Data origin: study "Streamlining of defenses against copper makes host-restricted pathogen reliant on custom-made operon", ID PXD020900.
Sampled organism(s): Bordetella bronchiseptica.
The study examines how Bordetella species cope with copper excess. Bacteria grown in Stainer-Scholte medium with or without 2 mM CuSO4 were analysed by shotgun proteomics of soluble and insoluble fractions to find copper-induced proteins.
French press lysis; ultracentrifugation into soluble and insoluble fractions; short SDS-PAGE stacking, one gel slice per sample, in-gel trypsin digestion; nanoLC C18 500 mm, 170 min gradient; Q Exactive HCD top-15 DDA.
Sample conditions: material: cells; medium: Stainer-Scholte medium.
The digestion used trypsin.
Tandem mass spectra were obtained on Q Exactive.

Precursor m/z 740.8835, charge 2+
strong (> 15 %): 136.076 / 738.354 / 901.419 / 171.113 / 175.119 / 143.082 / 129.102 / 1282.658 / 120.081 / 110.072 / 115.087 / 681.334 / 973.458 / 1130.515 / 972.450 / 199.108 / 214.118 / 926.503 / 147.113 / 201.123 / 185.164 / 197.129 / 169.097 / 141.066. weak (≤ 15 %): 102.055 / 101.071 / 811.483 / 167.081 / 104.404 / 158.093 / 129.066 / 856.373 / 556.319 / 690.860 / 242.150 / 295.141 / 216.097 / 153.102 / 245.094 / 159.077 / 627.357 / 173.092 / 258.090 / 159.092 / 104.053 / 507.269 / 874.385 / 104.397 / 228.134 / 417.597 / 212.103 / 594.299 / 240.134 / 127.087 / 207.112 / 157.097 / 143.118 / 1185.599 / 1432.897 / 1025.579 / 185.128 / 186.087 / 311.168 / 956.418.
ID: TPPC[Carbamidomethyl]VDALAAAAPAR
Posterior probability: 99%
Also possible: n/a
Calculated monoisotopic mass: 1479.7504 Da
Share of listed intensity explained: 20%
Bonds covered: 8 of 14
Residues whose order the peaks leave open: T1-P2, A7-L8, A10-A14
Identified fragments:
158.093: y1-NH3
171.113: a2
175.119: y1
199.108: b2
556.319: y6
627.357: y7
811.483: y9
926.503: y10
1025.579: y11
1185.599: y12
1282.658: y13